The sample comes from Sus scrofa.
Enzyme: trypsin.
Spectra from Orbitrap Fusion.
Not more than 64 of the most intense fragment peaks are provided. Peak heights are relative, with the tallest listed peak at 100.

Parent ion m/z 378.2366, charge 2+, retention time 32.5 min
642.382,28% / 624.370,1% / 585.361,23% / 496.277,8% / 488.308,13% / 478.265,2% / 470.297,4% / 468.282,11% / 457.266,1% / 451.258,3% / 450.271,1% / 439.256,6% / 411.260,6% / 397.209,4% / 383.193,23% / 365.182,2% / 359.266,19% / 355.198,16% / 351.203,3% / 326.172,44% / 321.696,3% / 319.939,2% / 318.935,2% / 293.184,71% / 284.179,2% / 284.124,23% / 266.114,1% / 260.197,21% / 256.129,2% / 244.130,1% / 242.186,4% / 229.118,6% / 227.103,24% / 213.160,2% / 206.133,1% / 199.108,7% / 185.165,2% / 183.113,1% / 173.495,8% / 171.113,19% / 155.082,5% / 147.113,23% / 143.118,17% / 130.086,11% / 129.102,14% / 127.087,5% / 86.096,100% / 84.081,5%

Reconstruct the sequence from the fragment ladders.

A neutral mass of 754.459 Da follows from the precursor at m/z 378.2366 with charge 2+.

y ladder, read from the C-terminal end, beginning with water plus a proton (19.018):
y1 147.113: +128.095 = K
y2 260.197: +113.084 = L/I
y3 359.266: +99.069 = V
y4 488.308: +129.042 = E
y5 585.361: +97.053 = P
y6 642.382: +57.021 = G
Taking the last y ion from MH+ leaves 113.08 = L/I

b ions in order from the N-terminus, measured from a proton (1.007):
b2 171.113: +170.106 = maybe A + V, or G + L/I; order not shown
b4 397.209: +226.096 = maybe E + P; order not shown
b5 496.277: +99.068 = V
Remainder from the last b ion to MH+ minus water: 241.18 = maybe K + L/I; order not shown

The spectrum is assigned to LGPEVIK, calculated mass 754.459 Da. Note that the steps do not separate L from I.

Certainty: 98%
Assigned peaks: 86.096 [imm. L/I] | 293.184 [y5^2] | 326.172 [internal-PEV] | 642.382 [y6] | 227.103 [internal-PE] | 383.193 [internal-GPEV] | 284.124 [internal-GPE] | 585.361 [y5] | 147.113 [y1] | 260.197 [y2] | 359.266 [y3] | 171.113 [b2] | 143.118 [a2] | 129.102 [y1-H2O] | 488.308 [y4] | 130.086 [y1-NH3] | 468.282 [a5] | 496.277 [b5] | 199.108 [internal-PE-CO] | 439.256 [internal-PEVI] | 229.118 [internal-EV] | 155.082 [internal-GP] | 84.081 [imm. K-NH3] | 127.087 [internal-GP-CO] | 242.186 [y2-H2O] | 470.297 [y4-H2O] | 397.209 [b4] | 321.696 [y6^2] | 185.165 [internal-VI-CO] | 213.160 [internal-VI] | 478.265 [b5-H2O] | 284.179 [y5-H2O^2] | 266.114 [internal-GPE-H2O] | 624.370 [y6-H2O]